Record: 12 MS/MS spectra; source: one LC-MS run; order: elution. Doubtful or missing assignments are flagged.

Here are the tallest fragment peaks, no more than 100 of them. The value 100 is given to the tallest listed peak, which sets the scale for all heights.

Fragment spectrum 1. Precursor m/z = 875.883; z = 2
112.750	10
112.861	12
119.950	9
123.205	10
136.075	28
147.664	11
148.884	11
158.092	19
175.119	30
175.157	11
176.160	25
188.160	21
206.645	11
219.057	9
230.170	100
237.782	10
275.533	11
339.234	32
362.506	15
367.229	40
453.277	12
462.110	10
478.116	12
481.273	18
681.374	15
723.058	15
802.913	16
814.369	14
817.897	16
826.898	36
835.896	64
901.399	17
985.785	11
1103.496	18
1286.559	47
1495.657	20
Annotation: Y immonium = 136.08; y1-NH3 = 158.09; y1 = 175.12; whole tag = 230.17; a1 = 339.23; b1 = 367.23; a2 = 453.28; b2 = 481.27; y8 = 814.37; p-H3PO4^2 = 826.90; y9 = 901.40; y11 = 1103.50; y13-H3PO4 = 1286.56
Proposed peptides:
1. (+229.16)-HNS(+79.97)TTSSTSSGGYR | very likely, 85%

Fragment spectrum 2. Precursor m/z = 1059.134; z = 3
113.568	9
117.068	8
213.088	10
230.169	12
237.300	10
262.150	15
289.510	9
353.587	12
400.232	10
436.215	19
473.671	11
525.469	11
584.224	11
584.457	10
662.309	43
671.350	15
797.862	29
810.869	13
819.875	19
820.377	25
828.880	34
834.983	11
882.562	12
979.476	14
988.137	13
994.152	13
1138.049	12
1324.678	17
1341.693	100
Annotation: whole tag = 230.17; y2 = 262.15; y4 = 436.22; y6 = 662.31; b11^2 = 671.35; b11-NH3 = 1324.68; b11 = 1341.69
Proposed peptides:
1. (+229.16)-ATRPASTSQPDPS(+79.97)PDRSANTS(+79.97)PESSSR | toss-up, 40%
2. (+229.16)-ATRPASTSQPDPSPDRS(+79.97)ANTS(+79.97)PESSSR | long shot, 5%
The fragments leave the site open.

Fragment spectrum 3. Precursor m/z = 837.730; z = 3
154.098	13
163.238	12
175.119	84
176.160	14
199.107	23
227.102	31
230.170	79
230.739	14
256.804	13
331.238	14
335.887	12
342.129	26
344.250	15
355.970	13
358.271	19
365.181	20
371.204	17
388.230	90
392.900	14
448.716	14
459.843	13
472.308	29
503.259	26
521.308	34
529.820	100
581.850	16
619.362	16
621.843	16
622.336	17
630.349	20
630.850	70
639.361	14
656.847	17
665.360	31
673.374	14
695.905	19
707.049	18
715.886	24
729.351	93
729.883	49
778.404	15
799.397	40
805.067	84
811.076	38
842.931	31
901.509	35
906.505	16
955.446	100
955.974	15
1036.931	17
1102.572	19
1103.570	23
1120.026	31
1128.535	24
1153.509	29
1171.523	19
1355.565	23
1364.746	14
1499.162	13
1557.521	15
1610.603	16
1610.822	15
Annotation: y1 = 175.12; int(EP-CO) = 199.11; int(EP) = 227.10; whole tag = 230.17; int(PED) = 342.13; y6^2 = 365.18; y3-NH3 = 371.20; y3 = 388.23; b4^2 = 472.31; y4 = 503.26; b5-NH3^2 = 521.31; b5^2 = 529.82; b7-H2O^2 = 621.84; b7-NH3^2 = 622.34; b7^2 = 630.85; b8-H3PO4^2 = 665.36; int(K(+229.16)AED) = 673.37; y6 = 729.35; b9-H3PO4^2 = 729.88; b10-H3PO4^2 = 778.40; p-H3PO4^3 = 805.07; b11-H3PO4^2 = 842.93; y8 = 955.45; b13-H3PO4^2 = 955.97; y10-H3PO4 = 1153.51; y12-H3PO4 = 1355.57
Proposed peptides:
1. (+229.16)-RK(+229.16)AEDSDS(+79.97)EPEPEDNVR | very likely, 85%
2. (+229.16)-RK(+229.16)AEDS(+79.97)DSEPEPEDNVR | long shot, 10%
The fragments leave the site open.

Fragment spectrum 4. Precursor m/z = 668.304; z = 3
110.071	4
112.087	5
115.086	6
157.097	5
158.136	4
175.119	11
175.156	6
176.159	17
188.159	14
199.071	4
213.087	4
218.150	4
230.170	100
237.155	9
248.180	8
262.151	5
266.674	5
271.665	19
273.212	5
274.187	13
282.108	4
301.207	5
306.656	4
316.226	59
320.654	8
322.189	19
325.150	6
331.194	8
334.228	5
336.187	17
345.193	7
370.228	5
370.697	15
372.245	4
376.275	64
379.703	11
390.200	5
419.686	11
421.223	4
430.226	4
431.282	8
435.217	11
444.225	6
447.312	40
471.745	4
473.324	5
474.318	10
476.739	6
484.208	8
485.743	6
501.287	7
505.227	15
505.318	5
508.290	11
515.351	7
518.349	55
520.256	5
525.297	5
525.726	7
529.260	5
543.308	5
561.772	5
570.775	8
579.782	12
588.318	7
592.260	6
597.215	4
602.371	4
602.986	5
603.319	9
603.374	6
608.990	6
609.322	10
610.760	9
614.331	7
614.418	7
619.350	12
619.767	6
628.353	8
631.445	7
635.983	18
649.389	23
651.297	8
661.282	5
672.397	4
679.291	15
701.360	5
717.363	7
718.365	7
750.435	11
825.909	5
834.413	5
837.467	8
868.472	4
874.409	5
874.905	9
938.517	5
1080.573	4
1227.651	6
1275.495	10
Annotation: R-NH3 immonium = 112.09; whole tag = 230.17; b2^2 = 237.16; b3-H3PO4^2 = 271.67; b3^2 = 320.65; b4-H3PO4^2 = 336.19; y1 = 376.28; b5-H3PO4^2 = 419.69; y2 = 447.31; b6-H3PO4^2 = 484.21; y3 = 518.35; y4 = 649.39; y5 = 750.44; y6 = 837.47; y7 = 938.52
Proposed peptides:
1. (+229.16)-SRS(+79.97)ES(+79.97)ETSTMAAK(+229.16) | likely, 80%
2. (+229.16)-S(+79.97)RSES(+79.97)ETSTMAAK(+229.16) | long shot, 10%
3. (+229.16)-SRS(+79.97)ESET(+79.97)STMAAK(+229.16) | long shot, 5%
The fragments leave the site open.

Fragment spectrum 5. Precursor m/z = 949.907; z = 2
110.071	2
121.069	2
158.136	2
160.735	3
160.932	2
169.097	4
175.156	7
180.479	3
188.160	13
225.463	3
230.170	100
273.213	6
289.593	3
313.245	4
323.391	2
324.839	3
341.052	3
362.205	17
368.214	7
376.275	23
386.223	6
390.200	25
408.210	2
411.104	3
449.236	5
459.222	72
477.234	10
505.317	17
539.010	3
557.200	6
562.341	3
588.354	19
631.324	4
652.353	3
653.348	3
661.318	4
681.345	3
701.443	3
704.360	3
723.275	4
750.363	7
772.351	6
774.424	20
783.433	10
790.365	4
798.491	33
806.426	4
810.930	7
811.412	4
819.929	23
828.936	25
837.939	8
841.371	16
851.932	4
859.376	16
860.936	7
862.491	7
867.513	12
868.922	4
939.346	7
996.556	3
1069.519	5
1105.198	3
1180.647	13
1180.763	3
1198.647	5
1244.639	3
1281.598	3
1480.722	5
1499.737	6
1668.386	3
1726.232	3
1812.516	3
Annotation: whole tag = 230.17; a1 = 362.21; y1 = 376.28; b1 = 390.20; b2-H3PO4 = 459.22; y2 = 505.32; b2 = 557.20; y3-CH4SO = 588.35; y3 = 652.35; y4-CH4SO = 701.44; b4-H2O = 723.28; b5-H3PO4 = 772.35; y5-CH4SO = 798.49; y5 = 862.49; b6-H3PO4 = 939.35; y9-H3PO4 = 1244.64
Proposed peptides:
1. (+229.16)-C(+57.02)S(+79.97)PSES(+79.97)PLM(+15.99)EK(+229.16) | near certain, 98%

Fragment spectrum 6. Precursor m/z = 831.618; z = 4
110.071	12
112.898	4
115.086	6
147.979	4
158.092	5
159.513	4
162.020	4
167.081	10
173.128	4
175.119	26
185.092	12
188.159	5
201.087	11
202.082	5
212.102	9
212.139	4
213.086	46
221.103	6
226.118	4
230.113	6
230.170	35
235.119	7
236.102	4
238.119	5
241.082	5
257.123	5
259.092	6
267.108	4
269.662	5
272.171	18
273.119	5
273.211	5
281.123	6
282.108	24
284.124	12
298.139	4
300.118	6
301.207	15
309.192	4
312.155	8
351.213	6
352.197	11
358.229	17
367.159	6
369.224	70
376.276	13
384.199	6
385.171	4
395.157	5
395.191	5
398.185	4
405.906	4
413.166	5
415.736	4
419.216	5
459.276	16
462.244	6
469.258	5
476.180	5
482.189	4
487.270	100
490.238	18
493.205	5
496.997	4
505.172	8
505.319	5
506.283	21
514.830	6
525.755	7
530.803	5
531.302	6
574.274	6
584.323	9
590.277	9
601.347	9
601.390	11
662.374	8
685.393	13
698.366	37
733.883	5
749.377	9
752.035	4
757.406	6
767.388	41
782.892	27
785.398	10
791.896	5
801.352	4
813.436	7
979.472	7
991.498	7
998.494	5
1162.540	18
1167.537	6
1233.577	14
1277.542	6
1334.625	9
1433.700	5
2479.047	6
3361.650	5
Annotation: H immonium = 110.07; y1-NH3 = 158.09; int(SP-H2O) = 167.08; y1 = 175.12; int(SP) = 185.09; int(AE) = 201.09; int(NS) = 202.08; int(PN) = 212.10; int(PD) = 213.09; int(PAG) = 226.12; int(TAG) = 230.11; whole tag = 230.17; int(HP) = 235.12; int(EE-H2O) = 241.08; int(EE) = 259.09; y2 = 272.17; int(ANS) = 273.12; a1 = 273.21; int(SPD-H2O) = 282.11; int(GEP) = 284.12; int(SPD) = 300.12; b1 = 301.21; int(PDV) = 312.16; y3-H2O = 351.21; y3-NH3 = 352.20; b2 = 358.23; y3 = 369.22; int(PDAE) = 413.17; y8^2 = 415.74; a3 = 459.28; int(PAGVH) = 462.24; b3-H2O = 469.26; b3 = 487.27; y4 = 506.28; b4 = 584.32; y6 = 662.37; b5 = 698.37; b6-H3PO4 = 767.39; y8-NH3 = 813.44; b8-H3PO4 = 979.47; y11 = 1162.54; y12 = 1233.58; y13 = 1334.63; y14 = 1433.70
Proposed peptides:
1. (+229.16)-AGEPNS(+79.97)PDAEEANSPDVTAGC(+57.02)DPAGVHPPR | near certain, 99%

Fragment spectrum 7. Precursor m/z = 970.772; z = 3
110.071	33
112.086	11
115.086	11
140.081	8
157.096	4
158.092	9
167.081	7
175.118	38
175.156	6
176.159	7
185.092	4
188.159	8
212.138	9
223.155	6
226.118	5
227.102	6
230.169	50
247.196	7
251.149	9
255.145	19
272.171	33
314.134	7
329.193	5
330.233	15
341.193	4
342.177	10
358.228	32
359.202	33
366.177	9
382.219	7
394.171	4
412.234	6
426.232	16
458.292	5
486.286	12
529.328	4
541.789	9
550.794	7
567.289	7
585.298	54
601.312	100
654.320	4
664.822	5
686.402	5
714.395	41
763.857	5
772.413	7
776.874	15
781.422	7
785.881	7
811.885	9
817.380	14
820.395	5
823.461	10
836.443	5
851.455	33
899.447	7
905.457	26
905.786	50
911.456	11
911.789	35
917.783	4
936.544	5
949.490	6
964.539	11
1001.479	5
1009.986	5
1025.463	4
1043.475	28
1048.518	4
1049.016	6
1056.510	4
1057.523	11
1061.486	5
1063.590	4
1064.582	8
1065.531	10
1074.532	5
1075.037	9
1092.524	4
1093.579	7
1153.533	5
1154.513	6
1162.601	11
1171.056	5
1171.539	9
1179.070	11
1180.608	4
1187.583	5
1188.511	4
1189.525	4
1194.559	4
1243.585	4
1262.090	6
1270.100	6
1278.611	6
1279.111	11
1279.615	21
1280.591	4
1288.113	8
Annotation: H immonium = 110.07; R-NH3 immonium = 112.09; int(SP-CO) = 157.10; y1-NH3 = 158.09; int(SP-H2O) = 167.08; y1 = 175.12; int(SP) = 185.09; int(LH-CO) = 223.16; int(PQ) = 226.12; int(PE) = 227.10; whole tag = 230.17; int(LH) = 251.15; y2-NH3 = 255.15; y2 = 272.17; int(PES) = 314.13; a1 = 330.23; y3-H2O = 341.19; y3-NH3 = 342.18; b1 = 358.23; y3 = 359.20; int(DLH) = 366.18; int(PQR) = 382.22; b5^2 = 426.23; a2 = 458.29; b2 = 486.29; y5-H2O = 567.29; y5 = 585.30; b3 = 601.31; y6-H3PO4 = 654.32; a4 = 686.40; b4 = 714.40; b11-H3PO4^2 = 772.41; y13-H3PO4^2 = 776.87; y7-H3PO4 = 817.38; a5 = 823.46; b12-H3PO4^2 = 836.44; b5 = 851.46; a6 = 936.54; b14-H3PO4^2 = 949.49; b6 = 964.54; y9-H3PO4 = 1043.48; b7 = 1093.58; b8-H3PO4 = 1162.60; y10-H3PO4 = 1171.54
Proposed peptides:
1. (+229.16)-QQDLHLES(+79.97)PQRQPEYS(+79.97)PESPR | near certain, 99%

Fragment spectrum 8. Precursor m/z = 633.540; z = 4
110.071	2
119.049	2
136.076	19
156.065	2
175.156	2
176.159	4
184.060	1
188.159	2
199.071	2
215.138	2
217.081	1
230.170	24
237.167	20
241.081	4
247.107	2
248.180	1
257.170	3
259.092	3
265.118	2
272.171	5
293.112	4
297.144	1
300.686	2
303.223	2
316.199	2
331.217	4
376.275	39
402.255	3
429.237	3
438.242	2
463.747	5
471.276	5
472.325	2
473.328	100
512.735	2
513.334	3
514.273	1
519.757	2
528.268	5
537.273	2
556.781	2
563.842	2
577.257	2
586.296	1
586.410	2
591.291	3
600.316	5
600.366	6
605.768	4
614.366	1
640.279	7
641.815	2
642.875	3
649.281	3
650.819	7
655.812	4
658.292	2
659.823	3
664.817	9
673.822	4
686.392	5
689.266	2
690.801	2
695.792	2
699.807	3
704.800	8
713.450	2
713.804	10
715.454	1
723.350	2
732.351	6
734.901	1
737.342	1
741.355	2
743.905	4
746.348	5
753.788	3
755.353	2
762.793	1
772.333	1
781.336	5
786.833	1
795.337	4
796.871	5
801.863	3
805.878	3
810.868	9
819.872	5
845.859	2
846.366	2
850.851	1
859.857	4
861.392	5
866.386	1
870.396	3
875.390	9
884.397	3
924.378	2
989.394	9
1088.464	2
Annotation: Y immonium = 136.08; int(SE-H2O) = 199.07; int(SE) = 217.08; whole tag = 230.17; y2^2 = 237.17; int(EE-H2O) = 241.08; int(EE) = 259.09; int(EY-CO) = 265.12; int(EY) = 293.11; a1 = 303.22; b1 = 331.22; y1 = 376.28; b2 = 402.26; b6-H3PO4^2 = 429.24; b3-H3PO4 = 471.28; y2 = 473.33; b7-H3PO4^2 = 512.74; b8-H3PO4^2 = 577.26; y3 = 586.41; b4-H3PO4 = 600.32; b9-H3PO4^2 = 605.77; b10-H3PO4^2 = 649.28; b10-H2O^2 = 689.27; b11-H3PO4^2 = 713.80; y4 = 715.45; b11-H2O^2 = 753.79; b11^2 = 762.79; b5-H2O = 781.34; b12-H3PO4^2 = 795.34; b13-H3PO4^2 = 859.86; b14-H3PO4^2 = 924.38
Proposed peptides:
1. (+229.16)-TAS(+79.97)ETRS(+79.97)EGSEYEEIPK(+229.16) | likely, 65%
2. (+229.16)-TAS(+79.97)ET(+79.97)RSEGSEYEEIPK(+229.16) | long shot, 25%
The fragments leave the site open.

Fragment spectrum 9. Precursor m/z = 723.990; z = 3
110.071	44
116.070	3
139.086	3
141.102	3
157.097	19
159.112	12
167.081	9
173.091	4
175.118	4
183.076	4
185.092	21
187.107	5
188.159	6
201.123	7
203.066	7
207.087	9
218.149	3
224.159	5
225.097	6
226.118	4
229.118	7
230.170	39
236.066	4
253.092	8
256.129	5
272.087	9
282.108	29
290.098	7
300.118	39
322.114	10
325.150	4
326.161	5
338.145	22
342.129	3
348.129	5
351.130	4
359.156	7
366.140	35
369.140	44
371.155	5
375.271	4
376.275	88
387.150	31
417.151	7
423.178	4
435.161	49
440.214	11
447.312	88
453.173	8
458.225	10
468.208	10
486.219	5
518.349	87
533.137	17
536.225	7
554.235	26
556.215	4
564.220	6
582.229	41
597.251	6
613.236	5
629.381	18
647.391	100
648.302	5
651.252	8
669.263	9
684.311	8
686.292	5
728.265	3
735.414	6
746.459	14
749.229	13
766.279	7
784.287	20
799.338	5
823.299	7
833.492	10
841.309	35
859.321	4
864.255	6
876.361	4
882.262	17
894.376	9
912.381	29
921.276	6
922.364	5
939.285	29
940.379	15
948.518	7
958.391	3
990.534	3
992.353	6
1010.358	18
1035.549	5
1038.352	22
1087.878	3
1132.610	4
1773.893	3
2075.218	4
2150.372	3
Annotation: H immonium = 110.07; int(GV) = 157.10; int(SV-CO) = 159.11; int(PS-H2O) = 167.08; int(PS) = 185.09; int(SV) = 187.11; int(VE-CO) = 201.12; int(SD) = 203.07; y2^2 = 224.16; int(DH-CO) = 225.10; int(VE) = 229.12; whole tag = 230.17; int(DH) = 253.09; int(SDS-H2O) = 272.09; int(PSD-H2O) = 282.11; int(SDS) = 290.10; int(PSD) = 300.12; a3 = 338.15; b3-H2O = 348.13; int(SDGV) = 359.16; b3 = 366.14; y1 = 376.28; int(PSDS) = 387.15; b4-H3PO4 = 435.16; y2 = 447.31; int(PSDSV) = 486.22; y3 = 518.35; b4 = 533.14; b5-H3PO4 = 582.23; y4-H2O = 629.38; y4 = 647.39; b6-H3PO4 = 669.26; y5 = 746.46; b6-H2O = 749.23; b7-H3PO4 = 784.29; y6 = 833.49; b8-H3PO4 = 841.31; b7-H2O = 864.26; b7 = 882.26; b8-H2O = 921.28; b8 = 939.29; b9-H3PO4 = 940.38; y7 = 948.52; a9 = 1010.36; y8 = 1035.55; b9 = 1038.35; y9 = 1132.61
Proposed peptides:
1. (+42.01)-ADHS(+79.97)FSDGVPSDSVEAAK(+229.16) | very likely, 95%

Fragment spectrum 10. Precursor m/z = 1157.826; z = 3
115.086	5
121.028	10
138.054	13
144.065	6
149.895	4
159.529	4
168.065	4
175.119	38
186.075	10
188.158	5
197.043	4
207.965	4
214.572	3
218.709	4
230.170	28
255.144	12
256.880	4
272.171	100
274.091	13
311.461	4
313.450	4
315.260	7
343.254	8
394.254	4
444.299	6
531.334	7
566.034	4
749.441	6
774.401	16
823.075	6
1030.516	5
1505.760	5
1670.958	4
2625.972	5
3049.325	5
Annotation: y1 = 175.12; whole tag = 230.17; y2-NH3 = 255.14; y2 = 272.17; a1 = 315.26; b1 = 343.25; b2 = 444.30; b3 = 531.33; b5-H3PO4 = 774.40
Proposed peptides:
1. (+229.16)-LTSC(+57.02)T(+79.97)PGLEDEK(+229.16)EAS(+79.97)ENETDMEDPR | toss-up, 45%
2. (+229.16)-LTSC(+57.02)T(+79.97)PGLEDEK(+229.16)EASENET(+79.97)DMEDPR | toss-up, 40%
The fragments leave the site open.

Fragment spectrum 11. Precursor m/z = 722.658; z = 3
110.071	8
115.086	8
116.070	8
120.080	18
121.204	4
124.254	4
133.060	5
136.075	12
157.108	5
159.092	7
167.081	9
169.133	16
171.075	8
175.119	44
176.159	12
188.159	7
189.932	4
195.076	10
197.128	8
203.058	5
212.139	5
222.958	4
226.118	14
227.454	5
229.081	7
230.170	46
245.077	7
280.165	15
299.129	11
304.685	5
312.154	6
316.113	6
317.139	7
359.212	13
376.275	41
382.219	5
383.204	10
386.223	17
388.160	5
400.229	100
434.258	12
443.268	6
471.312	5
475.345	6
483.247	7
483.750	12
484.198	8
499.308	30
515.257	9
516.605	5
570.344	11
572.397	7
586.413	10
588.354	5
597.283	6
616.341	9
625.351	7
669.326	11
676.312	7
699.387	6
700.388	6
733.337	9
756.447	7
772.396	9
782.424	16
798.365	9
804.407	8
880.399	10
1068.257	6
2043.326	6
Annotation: y1-H2O = 157.11; y1 = 175.12; whole tag = 230.17; y3-H2O = 382.22; y3-NH3 = 383.20; b2-H3PO4 = 386.22; y3 = 400.23; b2 = 484.20; b3-H3PO4 = 499.31; y4 = 515.26; b4-H3PO4 = 570.34; b3 = 597.28; b5-H3PO4 = 699.39; y7 = 772.40; b6-H3PO4 = 880.40
Proposed peptides:
1. (+229.16)-SS(+79.97)LAET(+79.97)LDSTGSLDPQR | toss-up, 50%
2. (+229.16)-S(+79.97)SLAET(+79.97)LDSTGSLDPQR | long shot, 30%
3. (+229.16)-SS(+79.97)LAETLDS(+79.97)TGSLDPQR | long shot, 5%
4. (+229.16)-S(+79.97)SLAETLDS(+79.97)TGSLDPQR | long shot, 5%
The fragments leave the site open.

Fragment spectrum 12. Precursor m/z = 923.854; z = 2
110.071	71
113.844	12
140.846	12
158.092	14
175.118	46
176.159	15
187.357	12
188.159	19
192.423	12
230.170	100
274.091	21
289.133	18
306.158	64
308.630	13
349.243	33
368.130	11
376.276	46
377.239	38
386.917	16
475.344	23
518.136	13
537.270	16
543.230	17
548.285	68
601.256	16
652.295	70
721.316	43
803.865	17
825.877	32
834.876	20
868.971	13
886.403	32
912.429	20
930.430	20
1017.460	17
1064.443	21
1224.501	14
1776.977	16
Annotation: y1-NH3 = 158.09; y1 = 175.12; whole tag = 230.17; y2-NH3 = 289.13; y2 = 306.16; a1 = 349.24; b1 = 377.24; b2 = 537.27; y4 = 548.29; b3 = 652.30; b4-H3PO4 = 721.32; y8-H3PO4 = 930.43
Proposed peptides:
1. (+229.16)-FC(+57.02)DS(+79.97)PTS(+79.97)DLEMR | toss-up, 55%
2. (+229.16)-FC(+57.02)DS(+79.97)PT(+79.97)SDLEMR | toss-up, 45%
The fragments leave the site open.

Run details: Species: Homo sapiens. Sample details: material: biliary tract cancer cells; strain: KKU-100; time: 30 min; extract: Fe(III)-IMAC phosphopeptide enrichment. The peptides result from digestion with trypsin. The mass spectrometer was Q Exactive.